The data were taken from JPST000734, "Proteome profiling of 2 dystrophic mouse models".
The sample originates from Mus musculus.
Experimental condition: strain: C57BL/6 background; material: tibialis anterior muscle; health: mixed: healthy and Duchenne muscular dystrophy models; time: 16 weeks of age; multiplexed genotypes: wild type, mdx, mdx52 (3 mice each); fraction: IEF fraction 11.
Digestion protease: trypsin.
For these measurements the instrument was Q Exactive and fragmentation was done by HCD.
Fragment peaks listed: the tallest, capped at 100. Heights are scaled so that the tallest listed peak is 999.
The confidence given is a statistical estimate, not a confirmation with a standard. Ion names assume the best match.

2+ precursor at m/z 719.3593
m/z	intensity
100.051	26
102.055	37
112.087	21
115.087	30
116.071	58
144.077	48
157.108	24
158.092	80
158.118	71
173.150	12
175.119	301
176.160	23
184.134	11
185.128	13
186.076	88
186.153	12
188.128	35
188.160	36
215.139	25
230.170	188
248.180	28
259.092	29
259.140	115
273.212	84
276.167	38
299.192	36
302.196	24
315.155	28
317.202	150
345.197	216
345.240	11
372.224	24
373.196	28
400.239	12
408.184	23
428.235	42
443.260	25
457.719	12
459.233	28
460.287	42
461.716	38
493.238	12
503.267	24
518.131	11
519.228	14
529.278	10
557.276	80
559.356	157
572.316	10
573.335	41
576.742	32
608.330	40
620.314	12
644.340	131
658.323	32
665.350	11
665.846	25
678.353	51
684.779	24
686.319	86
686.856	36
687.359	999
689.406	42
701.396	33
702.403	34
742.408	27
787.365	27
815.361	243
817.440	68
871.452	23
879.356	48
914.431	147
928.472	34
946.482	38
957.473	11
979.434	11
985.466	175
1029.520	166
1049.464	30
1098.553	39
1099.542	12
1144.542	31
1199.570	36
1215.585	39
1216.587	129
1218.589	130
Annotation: y1 +R (175.12); y2 +T (276.17); y4 +AI (460.29); y5 +V (559.36); y7 +EE (817.44); y8 +E (946.48); b1 +(+229.16)-N(+0.98) (345.20); b5 (879.36); b7 +VA (1049.46); y1-18 (157.11); y1-17 (158.09); y2-17 (259.14); y3-17 (372.22); y4-17 (443.26); y8-18 (928.47); y9-64 (1029.52); b2-64 (428.24); b3-64 (557.28); b4-64 (686.32); b5-64 (815.36); b6-64 (914.43); b7-64 (985.47); b8-64 (1098.55); b8-18 (1144.54); a1 (317.20); parent-64^2 (687.36); imm E (102.06); imm R-17 (112.09); cleaved tag (230.17)
Hits:
1. (+229.16)-N(+0.98)M(+15.99)EEEVAITR (prob. 0.99)
Elemental formula: C56[13C]4H101N14[15N]O23S; Error: +1.4 ppm; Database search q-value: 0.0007; Neutral mass: 1436.704 Da; Residues whose order the peaks leave open: none